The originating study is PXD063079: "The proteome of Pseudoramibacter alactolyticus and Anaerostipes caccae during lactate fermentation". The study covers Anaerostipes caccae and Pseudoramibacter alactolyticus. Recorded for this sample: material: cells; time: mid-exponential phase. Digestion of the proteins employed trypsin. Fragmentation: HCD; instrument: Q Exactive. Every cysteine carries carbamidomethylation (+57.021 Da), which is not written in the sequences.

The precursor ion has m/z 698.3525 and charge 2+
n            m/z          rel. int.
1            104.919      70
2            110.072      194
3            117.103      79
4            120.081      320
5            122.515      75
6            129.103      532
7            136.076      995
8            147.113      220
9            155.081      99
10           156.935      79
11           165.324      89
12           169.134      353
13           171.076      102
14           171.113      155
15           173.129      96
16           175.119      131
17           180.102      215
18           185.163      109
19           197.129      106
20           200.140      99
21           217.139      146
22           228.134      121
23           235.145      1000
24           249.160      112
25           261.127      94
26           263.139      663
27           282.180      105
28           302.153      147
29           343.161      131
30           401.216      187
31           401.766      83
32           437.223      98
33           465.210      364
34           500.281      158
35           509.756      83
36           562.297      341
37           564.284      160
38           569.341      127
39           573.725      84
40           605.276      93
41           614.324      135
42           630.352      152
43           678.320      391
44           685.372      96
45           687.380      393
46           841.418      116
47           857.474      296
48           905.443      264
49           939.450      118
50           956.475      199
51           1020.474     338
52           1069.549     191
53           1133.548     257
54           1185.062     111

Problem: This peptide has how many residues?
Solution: Its length is 12 residues.

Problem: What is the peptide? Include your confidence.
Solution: VYIDNINVGNM[Oxidation]K
Est. probability: 0.99
Next best: none in contention

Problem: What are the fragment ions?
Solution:
129.10	y1-H2O
136.08	Y immonium
147.11	y1
200.14	NI-CO internal
228.13	NI internal
235.15	a2
263.14	b2
343.16	IDN internal
401.22	y4-CH4SO
465.21	y4
500.28	y5-CH4SO
564.28	y5
614.32	y6-CH4SO
678.32	y6
905.44	y8
956.48	y9-CH4SO
1020.47	y9
1133.55	y10